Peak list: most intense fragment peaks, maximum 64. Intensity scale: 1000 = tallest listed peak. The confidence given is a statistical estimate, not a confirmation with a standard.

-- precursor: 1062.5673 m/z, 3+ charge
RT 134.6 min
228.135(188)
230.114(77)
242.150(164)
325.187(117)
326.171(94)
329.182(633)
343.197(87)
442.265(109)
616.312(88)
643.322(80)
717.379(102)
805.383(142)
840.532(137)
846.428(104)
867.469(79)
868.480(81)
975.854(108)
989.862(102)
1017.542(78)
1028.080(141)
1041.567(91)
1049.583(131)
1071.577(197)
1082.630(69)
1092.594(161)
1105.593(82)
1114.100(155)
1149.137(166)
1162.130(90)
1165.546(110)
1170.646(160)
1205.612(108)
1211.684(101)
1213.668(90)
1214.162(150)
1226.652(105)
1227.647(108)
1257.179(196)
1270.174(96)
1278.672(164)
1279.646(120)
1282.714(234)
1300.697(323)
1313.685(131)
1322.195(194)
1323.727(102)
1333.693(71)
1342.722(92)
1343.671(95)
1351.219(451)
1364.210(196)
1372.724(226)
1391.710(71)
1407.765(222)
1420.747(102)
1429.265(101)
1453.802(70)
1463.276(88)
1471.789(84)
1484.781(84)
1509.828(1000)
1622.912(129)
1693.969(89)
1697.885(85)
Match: TVQLTSSELESTLETLK(+43.01)AENQPIRDVLK
Reliability: 0.35
Neutral mass: 3184.680 Da
Fragment matches: {"y7": 840.532, "y9": 1082.630, "y10": 1211.684, "y11": 1282.714, "y12": 1453.802, "y18^2": 1049.583, "y19^2": 1114.100, "y20^2": 1170.646, "y23^2": 1322.195, "y24^2": 1372.724, "y25^2": 1429.265, "b3": 329.182, "b4": 442.265, "b7": 717.379, "b8": 846.428, "b23^2": 1278.672, "y19-NH3^2": 1105.593, "y20-NH3^2": 1162.130, "y21-NH3^2": 1226.652, "y22-NH3^2": 1270.174, "y23-NH3^2": 1313.685, "y24-NH3^2": 1364.210, "y25-NH3^2": 1420.747, "y26-NH3^2": 1484.781, "int(QLT-H2O)": 325.187, "int(QLT)": 343.197}

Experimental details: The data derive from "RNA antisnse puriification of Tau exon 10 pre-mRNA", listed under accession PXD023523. Sample organism: Homo sapiens. Experimental condition: strain: SH-SY5Y; material: cells; genotype: stably expressing Tau minigene; treatment: GAPDH mRNA probe pull-down (control); extract: RNA antisense purification after UV crosslinking. Enzyme used for proteolysis: trypsin. Spectra were acquired by HCD fragmentation; the instrument was Q Exactive HF.